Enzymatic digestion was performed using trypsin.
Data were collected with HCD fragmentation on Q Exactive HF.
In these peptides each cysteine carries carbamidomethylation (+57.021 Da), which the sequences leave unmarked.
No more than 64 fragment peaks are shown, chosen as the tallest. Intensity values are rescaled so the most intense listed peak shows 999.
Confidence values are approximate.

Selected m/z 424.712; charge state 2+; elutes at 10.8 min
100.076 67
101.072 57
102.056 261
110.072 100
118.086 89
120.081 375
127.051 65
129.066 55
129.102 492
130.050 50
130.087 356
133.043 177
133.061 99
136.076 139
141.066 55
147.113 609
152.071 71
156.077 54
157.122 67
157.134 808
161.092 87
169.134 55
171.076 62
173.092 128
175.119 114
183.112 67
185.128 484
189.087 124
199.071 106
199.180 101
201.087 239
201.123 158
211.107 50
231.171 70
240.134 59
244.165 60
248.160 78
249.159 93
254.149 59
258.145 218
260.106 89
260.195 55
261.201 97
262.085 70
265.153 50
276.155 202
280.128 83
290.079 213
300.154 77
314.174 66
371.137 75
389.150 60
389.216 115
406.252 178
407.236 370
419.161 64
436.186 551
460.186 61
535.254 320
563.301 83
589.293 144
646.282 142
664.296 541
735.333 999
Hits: {"IAEVCEK": "99%"}
Formula: C35H61N9O13S
Theoretical neutral mass: 847.4110 Da
Share of listed intensity explained: 65%
Bonds covered: 6 of 6
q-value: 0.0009
Precursor neutral mass: 847.409 Da
Fragment ions:
100.076 67 ?
101.072 57 ?
102.056 261 imm E
110.072 100 ?
118.086 89 ?
120.081 375 ?
127.051 65 ?
129.066 55 ?
129.102 492 y(1)-H2O+
130.050 50 ?
130.087 356 y(1)-NH3+
133.043 177 imm C(cam)
133.061 99 ?
136.076 139 ?
141.066 55 ?
147.113 609 y(1)+
152.071 71 ?
156.077 54 ?
157.122 67 ?
157.134 808 a(2)+
161.092 87 ?
169.134 55 ?
171.076 62 ?
173.092 128 AE-CO internal
175.119 114 ?
183.112 67 ?
185.128 484 b(2)+
189.087 124 ?
199.071 106 ?
199.180 101 ?
201.087 239 AE internal
201.123 158 ?
211.107 50 ?
231.171 70 ?
240.134 59 ?
244.165 60 ?
248.160 78 ?
249.159 93 ?
254.149 59 ?
258.145 218 y(2)-H2O+
260.106 89 VC internal
260.195 55 ?
261.201 97 ?
262.085 70 CE-CO internal
265.153 50 ?
276.155 202 y(2)+
280.128 83 ?
290.079 213 CE internal
300.154 77 AEV internal
314.174 66 b(3)+
371.137 75 EVC-H2O internal
389.150 60 EVC internal
389.216 115 ?
406.252 178 ?
407.236 370 ?
419.161 64 y(3)-NH3+
436.186 551 y(3)+
460.186 61 AEVC internal
535.254 320 y(4)+
563.301 83 ?
589.293 144 ?
646.282 142 y(5)-H2O+
664.296 541 y(5)+
735.333 999 y(6)+